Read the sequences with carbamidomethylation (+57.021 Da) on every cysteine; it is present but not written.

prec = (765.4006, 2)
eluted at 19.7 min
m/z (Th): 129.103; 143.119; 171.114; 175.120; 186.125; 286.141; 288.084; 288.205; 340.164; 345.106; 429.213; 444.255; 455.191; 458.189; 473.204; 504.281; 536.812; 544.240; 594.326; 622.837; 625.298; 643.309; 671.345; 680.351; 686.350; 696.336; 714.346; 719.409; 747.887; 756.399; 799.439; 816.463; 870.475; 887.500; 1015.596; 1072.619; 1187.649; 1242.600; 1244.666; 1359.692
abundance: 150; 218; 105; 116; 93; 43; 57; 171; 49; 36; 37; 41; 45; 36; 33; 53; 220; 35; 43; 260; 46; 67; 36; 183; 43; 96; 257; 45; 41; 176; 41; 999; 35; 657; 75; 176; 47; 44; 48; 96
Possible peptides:
* GIDGN[Deamidated]GKAPSKSELR (prob. 0.99)
Formula: C63H108N20O24; Error: +1.4 ppm; Backbone bonds with an ion: 11 of 14; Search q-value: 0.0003
Annotated peaks:
| m/z | ion |
|---|---|
| 143.119 | a2 |
| 171.114 | b2 |
| 175.120 | y1 |
| 186.125 | GK internal |
| 286.141 | b3 |
| 288.084 | DGN[Deamidated] internal |
| 288.205 | y2 |
| 345.106 | DGN[Deamidated]G internal |
| 444.255 | y8++ |
| 458.189 | b5 |
| 504.281 | y4 |
| 536.812 | y10++ |
| 594.326 | y11++ |
| 622.837 | y12++ |
| 625.298 | b7-H2O |
| 643.309 | b7 |
| 671.345 | y13-H2O++ |
| 680.351 | y13++ |
| 686.350 | a8 |
| 696.336 | b8-H2O |
| 714.346 | b8 |
| 719.409 | y6 |
| 756.399 | p-H2O++ |
| 799.439 | y7-NH3 |
| 816.463 | y7 |
| 870.475 | y8-NH3 |
| 887.500 | y8 |
| 1015.596 | y9 |
| 1072.619 | y10 |
| 1187.649 | y11 |
| 1242.600 | b13 |
| 1244.666 | y12 |
| 1359.692 | y13 |

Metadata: Digestion of the proteins employed trypsin. Fragmentation by HCD; spectra measured on Orbitrap Exploris 480.